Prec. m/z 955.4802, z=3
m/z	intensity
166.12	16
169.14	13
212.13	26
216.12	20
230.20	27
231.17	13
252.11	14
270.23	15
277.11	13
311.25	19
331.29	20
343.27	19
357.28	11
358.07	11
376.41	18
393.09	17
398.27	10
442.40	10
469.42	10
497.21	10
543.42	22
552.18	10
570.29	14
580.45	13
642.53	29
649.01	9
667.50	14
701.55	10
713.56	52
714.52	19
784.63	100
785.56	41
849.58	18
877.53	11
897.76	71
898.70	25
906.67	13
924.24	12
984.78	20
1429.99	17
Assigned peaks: {"166.12": "y1", "343.27": "b1", "442.40": "b2", "543.42": "b3", "642.53": "b4", "713.56": "b5", "357.28": "b5++", "784.63": "b6", "393.09": "b6++", "897.76": "b7", "984.78": "b8", "849.58": "b15++", "277.11": "y2-H2O", "714.52": "b5 M+1", "785.56": "b6 M+1", "898.70": "b7 M+1"}
Interpretation: [TMT6plex]-IVTVAAISQDSNPATPNVSTNMEEF
Conf.: probable
Modifications: a TMT 6/10/11-plex tag on the N-terminus
Formula: C120[13C]4H199N30[15N]O44S
Monoisotopic mass: 2863.4112 Da
Matched intensity: 58%
Bonds covered: 10 of 24
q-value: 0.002
Organism: Homo sapiens
Measured neutral mass: 2863.419 Da
Residues the ladder does not order: Q9-T15, P16-E24

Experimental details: The sample was taken from Homo sapiens. Digested with trypsin. Mass spectrometer Orbitrap Fusion, fragmentation HCD. Low-resolution MS/MS; allow 0.5 m/z on fragment masses.